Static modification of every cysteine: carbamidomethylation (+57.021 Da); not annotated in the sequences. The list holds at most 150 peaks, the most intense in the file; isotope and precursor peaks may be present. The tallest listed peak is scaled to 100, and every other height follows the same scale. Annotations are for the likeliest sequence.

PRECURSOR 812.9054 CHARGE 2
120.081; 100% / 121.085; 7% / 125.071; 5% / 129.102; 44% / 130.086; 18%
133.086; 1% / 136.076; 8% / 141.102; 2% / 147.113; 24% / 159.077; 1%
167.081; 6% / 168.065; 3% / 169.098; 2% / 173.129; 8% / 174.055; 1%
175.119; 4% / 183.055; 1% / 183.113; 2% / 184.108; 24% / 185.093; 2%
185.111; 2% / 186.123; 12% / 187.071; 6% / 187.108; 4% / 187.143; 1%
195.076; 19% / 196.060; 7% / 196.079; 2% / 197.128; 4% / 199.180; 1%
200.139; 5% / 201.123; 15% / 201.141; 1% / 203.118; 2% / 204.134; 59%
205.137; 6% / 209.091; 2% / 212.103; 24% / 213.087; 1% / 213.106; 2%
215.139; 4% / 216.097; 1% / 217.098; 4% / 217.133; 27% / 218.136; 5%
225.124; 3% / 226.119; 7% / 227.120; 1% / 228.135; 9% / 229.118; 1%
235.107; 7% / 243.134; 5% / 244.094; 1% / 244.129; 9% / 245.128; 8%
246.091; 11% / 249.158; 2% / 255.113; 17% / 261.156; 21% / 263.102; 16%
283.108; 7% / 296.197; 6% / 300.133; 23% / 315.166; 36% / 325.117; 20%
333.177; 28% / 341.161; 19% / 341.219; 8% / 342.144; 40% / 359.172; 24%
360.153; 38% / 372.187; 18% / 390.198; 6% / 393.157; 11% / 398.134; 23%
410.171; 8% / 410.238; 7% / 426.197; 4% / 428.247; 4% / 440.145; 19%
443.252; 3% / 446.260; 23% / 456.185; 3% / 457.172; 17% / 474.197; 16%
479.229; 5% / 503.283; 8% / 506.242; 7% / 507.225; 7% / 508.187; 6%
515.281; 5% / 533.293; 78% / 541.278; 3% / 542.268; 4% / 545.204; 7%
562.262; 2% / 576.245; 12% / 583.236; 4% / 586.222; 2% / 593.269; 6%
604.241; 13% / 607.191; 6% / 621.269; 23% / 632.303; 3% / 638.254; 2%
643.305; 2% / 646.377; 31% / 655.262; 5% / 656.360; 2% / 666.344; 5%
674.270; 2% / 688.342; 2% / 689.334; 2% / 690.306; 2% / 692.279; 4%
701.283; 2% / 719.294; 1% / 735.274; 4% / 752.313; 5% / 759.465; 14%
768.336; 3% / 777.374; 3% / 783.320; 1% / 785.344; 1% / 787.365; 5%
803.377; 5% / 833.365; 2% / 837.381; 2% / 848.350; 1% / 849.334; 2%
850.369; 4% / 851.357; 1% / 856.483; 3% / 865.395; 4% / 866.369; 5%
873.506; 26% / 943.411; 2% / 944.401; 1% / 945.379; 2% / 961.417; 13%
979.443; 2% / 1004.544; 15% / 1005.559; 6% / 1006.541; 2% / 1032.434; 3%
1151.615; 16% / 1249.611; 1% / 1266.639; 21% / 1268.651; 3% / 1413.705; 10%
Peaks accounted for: 147.113 (y1 +K); 204.134 (y2 +G); 333.177 (y3 +E); 446.260 (y4 +L); 533.293 (y5 +S); 646.377 (y6 +I); 759.465 (y7 +L); 873.506 (y8 +N); 1004.544 (y9 +M); 1151.615 (y10 +F); 1266.639 (y11 +D); 1413.705 (y12 +F); 212.103 (b2 +NP); 359.172 (b3 +F); 474.197 (b4 +D); 621.269 (b5 +F); 752.313 (b6 +M); 979.443 (b8 +NL); 129.102 (y1-18); 130.086 (y1-17); 186.123 (y2-18); 187.108 (y2-17); 315.166 (y3-18); 428.247 (y4-18); 515.281 (y5-18); 856.483 (y8-17); 1249.611 (y11-17); 195.076 (b2-17); 341.161 (b3-18); 342.144 (b3-17); 456.185 (b4-18); 457.172 (b4-17); 604.241 (b5-17); 735.274 (b6-17); 961.417 (b8-18); 184.108 (a2); 593.269 (a5); 159.077 (internal-EG-28); 173.129 (internal-IS-28); 183.113 (internal-IS-18); 187.071 (internal-EG); 200.139 (internal-NL-28); 201.123 (internal-IS); 215.139 (internal-LE-28); 217.133 (internal-PF-28); 225.124 (internal-LE-18); 228.135 (internal-NL); 235.107 (internal-FD-28); 243.134 (internal-LE); 245.128 (internal-PF); 246.091 (internal-MN); 263.102 (internal-FD); 341.219 (internal-NLI); 360.153 (internal-PFD); 393.157 (internal-FMN); 410.171 (internal-FDF); 443.252 (internal-ISLE); 506.242 (internal-FMNL); 507.225 (internal-PFDF); 508.187 (internal-DFMN); 120.081 (imm F); 121.085 (imm F M+1); 185.111 (a2 M+1); 196.079 (b2-17 M+1); 201.141 (internal-NL-28 M+1); 205.137 (y2 M+1); 213.106 (b2 M+1); 218.136 (internal-PF-28 M+1)
Best hit: NPFDFMNLISLEGK
Reliability: near certain, 99%
Formula: C74H113N17O22S
Precursor mass error: -0.3 ppm
Intensity explained: 73%
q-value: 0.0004
Neutral mass: 1623.796 Da
Order not fixed by the main ion series: N1-P2

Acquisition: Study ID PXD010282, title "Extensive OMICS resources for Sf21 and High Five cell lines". Species in the dataset: Spodoptera frugiperda and Trichoplusia ni. Recorded for this sample: strain: Sf21; material: cells; extract: tryptic peptides, high pH reversed-phase prefractionated; method: MaxQuant Andromeda peak list, HCD FTMS. Digestion was done with trypsin. The software merged each recognised isotope cluster into one peak at charge 1.